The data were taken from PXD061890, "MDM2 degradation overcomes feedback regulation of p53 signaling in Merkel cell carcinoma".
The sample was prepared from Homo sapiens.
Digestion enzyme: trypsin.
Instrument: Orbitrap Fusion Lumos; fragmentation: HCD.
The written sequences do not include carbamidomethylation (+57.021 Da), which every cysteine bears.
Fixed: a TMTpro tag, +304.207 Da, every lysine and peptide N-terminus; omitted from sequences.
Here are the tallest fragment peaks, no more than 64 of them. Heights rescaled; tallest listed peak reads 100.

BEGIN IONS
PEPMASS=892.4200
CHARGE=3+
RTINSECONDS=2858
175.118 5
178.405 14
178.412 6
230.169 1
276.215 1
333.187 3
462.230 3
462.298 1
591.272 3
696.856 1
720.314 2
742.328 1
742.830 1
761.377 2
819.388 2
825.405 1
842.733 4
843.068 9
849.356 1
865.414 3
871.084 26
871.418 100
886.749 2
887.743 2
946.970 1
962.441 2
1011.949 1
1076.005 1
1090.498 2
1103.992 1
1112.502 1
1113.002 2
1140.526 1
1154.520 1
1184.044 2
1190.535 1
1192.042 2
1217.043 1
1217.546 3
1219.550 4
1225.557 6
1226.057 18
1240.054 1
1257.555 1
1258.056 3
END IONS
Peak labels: y1 +R 175.118, y3 +SA 333.187, y4 +E 462.230, y5 +E 591.272, y6 +E 720.314, y7 +E 849.356, y8 +L 962.441, y9 +Q 1090.498, y10 +E 1219.550, y18^2+ 1112.502, y18-NH3^2+ 1103.992, parent-CH4SO^3+ 871.084, parent-NH3^3+ 886.749, y18^2+ M+1 1113.002
ID: M(ox)QQNIQELEEQLEEEESAR and a sodium ion in place of a proton (+21.982 Da), position not fixed by the fragments
Confidence: weak